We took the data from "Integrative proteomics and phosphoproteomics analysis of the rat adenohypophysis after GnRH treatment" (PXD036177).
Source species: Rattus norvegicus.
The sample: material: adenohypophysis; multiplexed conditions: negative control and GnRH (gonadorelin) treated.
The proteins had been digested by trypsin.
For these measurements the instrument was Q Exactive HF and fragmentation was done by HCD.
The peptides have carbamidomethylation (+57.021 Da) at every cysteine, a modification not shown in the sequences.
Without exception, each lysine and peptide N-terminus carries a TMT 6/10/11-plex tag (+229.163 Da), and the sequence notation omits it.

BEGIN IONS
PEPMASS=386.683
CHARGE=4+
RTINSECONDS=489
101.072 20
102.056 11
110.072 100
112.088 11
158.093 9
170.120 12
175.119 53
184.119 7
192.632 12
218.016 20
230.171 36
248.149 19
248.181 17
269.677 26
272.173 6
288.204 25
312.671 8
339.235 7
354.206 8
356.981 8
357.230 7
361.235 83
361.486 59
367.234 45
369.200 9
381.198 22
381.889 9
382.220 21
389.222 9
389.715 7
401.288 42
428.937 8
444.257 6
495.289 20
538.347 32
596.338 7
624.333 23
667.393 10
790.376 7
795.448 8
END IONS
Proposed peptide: YMEHHCPNAR
ID confidence: 60%
Identified fragments: 102.056 (Imm-E), 110.072 (Imm-H), 112.088 (Imm-R-NH3), 158.093 (y1-NH3), 175.119 (y1), 230.171 (tag ion), 790.376 (b4)